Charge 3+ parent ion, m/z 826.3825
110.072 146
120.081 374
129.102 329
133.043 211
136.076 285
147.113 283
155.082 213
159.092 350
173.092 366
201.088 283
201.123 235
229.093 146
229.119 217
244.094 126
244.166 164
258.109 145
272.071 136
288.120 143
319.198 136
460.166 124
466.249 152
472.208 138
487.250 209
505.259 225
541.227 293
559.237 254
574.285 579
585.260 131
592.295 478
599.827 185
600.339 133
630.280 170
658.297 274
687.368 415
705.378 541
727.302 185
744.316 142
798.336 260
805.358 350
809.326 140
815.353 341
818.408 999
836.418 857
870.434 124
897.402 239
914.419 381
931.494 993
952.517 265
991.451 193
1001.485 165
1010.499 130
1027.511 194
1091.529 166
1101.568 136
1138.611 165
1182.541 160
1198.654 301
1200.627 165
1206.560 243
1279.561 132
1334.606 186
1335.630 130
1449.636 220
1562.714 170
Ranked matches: unassigned
Observed mass: 2476.126 Da

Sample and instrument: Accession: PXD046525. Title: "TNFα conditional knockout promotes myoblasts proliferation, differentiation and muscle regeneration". Sample source (organism): Mus musculus. Peptides were produced with trypsin as the protease. The instrument in this experiment was Orbitrap Exploris 480; ions were fragmented by HCD.